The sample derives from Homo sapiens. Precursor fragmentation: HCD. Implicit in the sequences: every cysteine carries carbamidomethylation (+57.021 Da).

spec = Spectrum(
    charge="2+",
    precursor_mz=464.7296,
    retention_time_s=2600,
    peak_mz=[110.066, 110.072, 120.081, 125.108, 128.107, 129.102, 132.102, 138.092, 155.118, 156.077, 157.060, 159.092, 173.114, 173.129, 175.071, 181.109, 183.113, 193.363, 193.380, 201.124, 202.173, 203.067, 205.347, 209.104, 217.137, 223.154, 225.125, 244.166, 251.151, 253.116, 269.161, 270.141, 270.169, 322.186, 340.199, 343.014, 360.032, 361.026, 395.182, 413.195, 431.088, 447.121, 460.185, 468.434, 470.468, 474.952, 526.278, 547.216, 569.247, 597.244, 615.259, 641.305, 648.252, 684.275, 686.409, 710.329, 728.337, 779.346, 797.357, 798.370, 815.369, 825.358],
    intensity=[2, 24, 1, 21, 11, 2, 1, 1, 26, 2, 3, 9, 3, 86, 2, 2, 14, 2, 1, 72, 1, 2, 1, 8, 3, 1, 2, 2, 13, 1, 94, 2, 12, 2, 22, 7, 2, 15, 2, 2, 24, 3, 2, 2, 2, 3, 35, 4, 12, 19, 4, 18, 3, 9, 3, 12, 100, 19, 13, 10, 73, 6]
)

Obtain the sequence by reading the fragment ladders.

Neutral precursor mass: 927.445 Da, from m/z 464.7296 at charge 2+.

y series, C-terminal end first, starting from the mass of water plus a proton (19.018):
y1 132.102: +113.084 = L/I
y2 269.161: +137.059 = H
y3 340.199: +71.038 = A
y4 526.278: +186.079 = W
y5 641.305: +115.027 = D
y6 728.337: +87.032 = S
y7 815.369: +87.032 = S
Intact peptide (MH+) less the final y ion: 113.08 = L/I

Start at 1.007 (a proton) and follow the b series from the N-terminus:
b2 201.124: +200.117 = a gap, perhaps L/I + S, or T + V
b? 797.357: +596.233 = a stretch of undetermined residues
Taking water and the last b ion from MH+ leaves 113.08 = L/I

So the match is LSSDWAHL, and its mass works out to 927.445 Da. The ladders do not distinguish L from I.

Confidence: 0.99
Fragment matches: 110.07: H immonium; 132.10: y1; 157.06: int SS-H2O; 159.09: W immonium; 173.13: a2; 175.07: int SS; 181.11: int AH-CO; 183.11: b2-H2O; 201.12: b2; 203.07: int SD; 209.10: int AH; 251.15: y2-H2O; 269.16: y2; 322.19: y3-H2O; 340.20: y3; 395.18: int WAH; 460.19: int SDWA; 526.28: y4; 641.31: y5; 710.33: y6-H2O; 728.34: y6; 779.35: b7-H2O; 797.36: b7; 815.37: y7